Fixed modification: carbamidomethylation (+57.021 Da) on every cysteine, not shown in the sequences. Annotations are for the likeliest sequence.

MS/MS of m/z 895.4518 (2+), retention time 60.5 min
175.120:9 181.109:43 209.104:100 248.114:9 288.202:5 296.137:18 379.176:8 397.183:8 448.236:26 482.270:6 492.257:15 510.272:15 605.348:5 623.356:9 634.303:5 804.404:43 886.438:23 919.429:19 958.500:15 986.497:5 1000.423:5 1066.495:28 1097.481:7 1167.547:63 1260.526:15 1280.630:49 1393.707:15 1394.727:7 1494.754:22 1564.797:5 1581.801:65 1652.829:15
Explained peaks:
m/z 175.120: y1
m/z 181.109: a2
m/z 209.104: b2
m/z 288.202: y2
m/z 296.137: b3
m/z 379.176: b4-H2O
m/z 397.183: b4
m/z 448.236: y3
m/z 482.270: a5
m/z 492.257: b5-H2O
m/z 510.272: b5
m/z 605.348: b6-H2O
m/z 623.356: b6
m/z 634.303: y5
m/z 804.404: y7
m/z 886.438: prec-H2O++
m/z 919.429: y8
m/z 958.500: a9
m/z 986.497: b9
m/z 1066.495: y9
m/z 1167.547: y10
m/z 1280.630: y11
m/z 1393.707: y12
m/z 1494.754: y13
m/z 1564.797: y14-NH3
m/z 1581.801: y14
m/z 1652.829: y15
ID: HASTLLTFDAVADCIR (confidence 99%)
Modifications: only the fixed ones; Formula: C77H124N22O25S; Theoretical neutral mass: 1788.8829 Da; Share of listed intensity explained: 94%; Bonds covered: 13 of 15; From protein: NifU-related protein (BruAb1_1079, Q57D62); Taxon: Brucella abortus; Stretches of unproven order: A10-V11, A12-D13

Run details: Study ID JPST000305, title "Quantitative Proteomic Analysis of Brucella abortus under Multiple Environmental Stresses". The biological source of the sample is Brucella abortus. Recorded for this sample: strain: 104-M; material: cells. Proteolytic enzyme: trypsin. The instrument was Q Exactive.